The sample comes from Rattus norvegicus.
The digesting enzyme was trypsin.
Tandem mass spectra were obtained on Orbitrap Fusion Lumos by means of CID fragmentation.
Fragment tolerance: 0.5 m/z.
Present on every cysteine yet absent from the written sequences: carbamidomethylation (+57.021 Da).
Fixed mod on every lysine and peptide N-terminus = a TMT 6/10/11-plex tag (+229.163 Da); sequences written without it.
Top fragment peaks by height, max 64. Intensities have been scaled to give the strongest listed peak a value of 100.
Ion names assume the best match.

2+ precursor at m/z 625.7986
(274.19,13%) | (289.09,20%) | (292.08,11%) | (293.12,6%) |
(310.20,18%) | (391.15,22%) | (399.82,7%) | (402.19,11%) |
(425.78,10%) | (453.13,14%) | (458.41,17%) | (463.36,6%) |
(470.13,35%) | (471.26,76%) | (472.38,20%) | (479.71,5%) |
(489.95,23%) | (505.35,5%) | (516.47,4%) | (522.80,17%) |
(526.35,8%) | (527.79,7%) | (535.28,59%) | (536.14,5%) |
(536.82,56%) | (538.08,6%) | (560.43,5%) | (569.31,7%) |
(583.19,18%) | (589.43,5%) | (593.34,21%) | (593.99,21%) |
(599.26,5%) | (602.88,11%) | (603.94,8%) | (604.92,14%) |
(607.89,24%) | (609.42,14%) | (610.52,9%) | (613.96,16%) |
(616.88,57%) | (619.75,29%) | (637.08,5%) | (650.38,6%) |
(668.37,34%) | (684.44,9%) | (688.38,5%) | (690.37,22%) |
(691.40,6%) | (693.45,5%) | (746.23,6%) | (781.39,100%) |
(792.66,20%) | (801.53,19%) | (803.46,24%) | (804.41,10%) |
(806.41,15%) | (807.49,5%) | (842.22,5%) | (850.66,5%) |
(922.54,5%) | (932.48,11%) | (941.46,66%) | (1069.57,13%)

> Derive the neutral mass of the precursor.
1249.583 Da; that is (m/z − 1.00728) times 2.

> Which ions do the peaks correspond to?
310.20,y2
470.13,y3
583.19,y4
746.23,y5
505.35,b3
668.37,b4
781.39,b5
941.46,b6
1069.57,b7
292.08,y2-H2O
453.13,y3-NH3
650.38,b4-H2O
616.88,parent-H2O²⁺

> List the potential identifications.
TSSYLCQY
Posterior probability: 0.99

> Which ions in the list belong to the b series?
b3, b4, b5, b6 and b7.

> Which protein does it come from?
EGF-containing fibulin-like extracellular matrix protein 1 (Efemp1, O35568), residues 300 to 307.

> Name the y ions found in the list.
y2, y3, y4 and y5.